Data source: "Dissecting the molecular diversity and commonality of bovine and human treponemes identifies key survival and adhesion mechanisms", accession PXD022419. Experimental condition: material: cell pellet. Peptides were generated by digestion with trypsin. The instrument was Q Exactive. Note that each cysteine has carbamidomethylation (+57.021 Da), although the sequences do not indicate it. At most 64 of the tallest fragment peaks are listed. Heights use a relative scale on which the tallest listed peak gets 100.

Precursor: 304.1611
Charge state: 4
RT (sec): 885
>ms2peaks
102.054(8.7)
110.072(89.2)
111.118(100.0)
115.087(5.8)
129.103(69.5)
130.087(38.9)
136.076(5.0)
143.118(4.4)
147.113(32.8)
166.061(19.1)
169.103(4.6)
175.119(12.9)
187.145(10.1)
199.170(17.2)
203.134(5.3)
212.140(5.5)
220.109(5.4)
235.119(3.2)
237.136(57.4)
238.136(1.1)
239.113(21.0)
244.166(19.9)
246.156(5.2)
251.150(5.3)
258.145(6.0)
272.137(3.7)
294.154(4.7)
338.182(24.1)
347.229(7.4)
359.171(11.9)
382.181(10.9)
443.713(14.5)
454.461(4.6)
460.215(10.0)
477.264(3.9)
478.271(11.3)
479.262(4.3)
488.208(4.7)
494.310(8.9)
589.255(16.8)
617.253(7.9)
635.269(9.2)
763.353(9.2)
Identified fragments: immonium E (102.054), immonium H (110.072), y1-H2O (129.103), y1-NH3 (130.087), y1 (147.113), b2 (237.136), y2-H2O (258.145), b3 (338.182), y6++ (382.181), internal SDRE (488.208), y6 (763.353)
Interpretation: VHTLSDREEK, probable, 90%
Modifications: none | Formula: C50H84N16O19 | Calculated mass: 1212.6099 Da | Precursor error: +4.5 ppm | Matched intensity: 49% | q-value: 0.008 | Residues whose order the peaks leave open: V1-H2, S5-E9